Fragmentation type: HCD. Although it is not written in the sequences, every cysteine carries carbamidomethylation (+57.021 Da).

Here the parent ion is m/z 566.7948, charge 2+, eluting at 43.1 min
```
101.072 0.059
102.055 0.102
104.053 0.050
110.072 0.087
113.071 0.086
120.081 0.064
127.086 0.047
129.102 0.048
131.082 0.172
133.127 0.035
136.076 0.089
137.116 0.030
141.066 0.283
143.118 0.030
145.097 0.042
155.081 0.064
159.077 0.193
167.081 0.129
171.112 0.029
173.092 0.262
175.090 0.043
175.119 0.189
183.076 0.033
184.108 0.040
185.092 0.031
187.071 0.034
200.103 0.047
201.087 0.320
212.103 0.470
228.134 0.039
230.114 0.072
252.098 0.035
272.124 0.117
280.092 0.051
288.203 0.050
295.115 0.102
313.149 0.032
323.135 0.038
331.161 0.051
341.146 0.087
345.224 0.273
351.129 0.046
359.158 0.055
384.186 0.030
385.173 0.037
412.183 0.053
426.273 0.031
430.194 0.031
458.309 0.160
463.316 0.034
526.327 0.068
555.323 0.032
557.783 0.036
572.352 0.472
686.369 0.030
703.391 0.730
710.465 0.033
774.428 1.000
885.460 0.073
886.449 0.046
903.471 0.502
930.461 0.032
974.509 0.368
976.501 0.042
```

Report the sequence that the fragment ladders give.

The precursor appears at m/z 566.7948 with charge 2+; its neutral mass is 1131.575 Da.

With water plus a proton (19.018) as the starting point, the y ladder from the C-terminus reads:
y1 175.119: +156.101 = R
y2 288.203: +113.084 = L/I
y3 345.224: +57.021 = G
y4 458.309: +113.085 = L/I
y5 572.352: +114.043 = N
y6 703.391: +131.039 = M
y7 774.428: +71.037 = A
y8 903.471: +129.043 = E
y9 974.509: +71.038 = A
End of the y ladder to MH+: 158.07 = perhaps A + S, or G + T (order unknown)

b ladder, starting at 1.007 for a proton, read from the N-terminus:
b2 159.077: +158.070 = perhaps A + S, or G + T (order unknown)
b3 230.114: +71.037 = A
b4 359.158: +129.044 = E
b5 430.194: +71.036 = A

That gives (158.070 Da)AEAMNLGLR; these steps do not settle the rest. L stands for leucine or isoleucine, which have the same mass.

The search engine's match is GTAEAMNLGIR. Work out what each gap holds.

- GT: calculated 158.069, observed 158.070
Calculated mass 1131.571 Da; observed 1131.575 Da.

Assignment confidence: very high
Annotated peaks: 175.12 -> y1 +R; 288.20 -> y2 +I; 345.22 -> y3 +G; 458.31 -> y4 +L; 572.35 -> y5 +N; 703.39 -> y6 +M; 774.43 -> y7 +A; 903.47 -> y8 +E; 974.51 -> y9 +A; 159.08 -> b2 +GT; 230.11 -> b3 +A; 359.16 -> b4 +E; 430.19 -> b5 +A; 555.32 -> y5-NH3; 686.37 -> y6-NH3; 885.46 -> y8-H2O; 886.45 -> y8-NH3; 141.07 -> b2-H2O; 212.10 -> b3-H2O; 341.15 -> b4-H2O; 412.18 -> b5-H2O; 131.08 -> a2; 331.16 -> a4; 557.78 -> prec-H2O^2; 143.12 -> int(LG-CO); 145.10 -> int(TA-CO); 155.08 -> int(TA-H2O); 171.11 -> int(LG); 173.09 -> int(TA); 183.08 -> int(AE-H2O); 201.09 -> int(AE); 228.13 -> int(NL); 272.12 -> int(AEA); 102.06 -> imm E; 104.05 -> imm M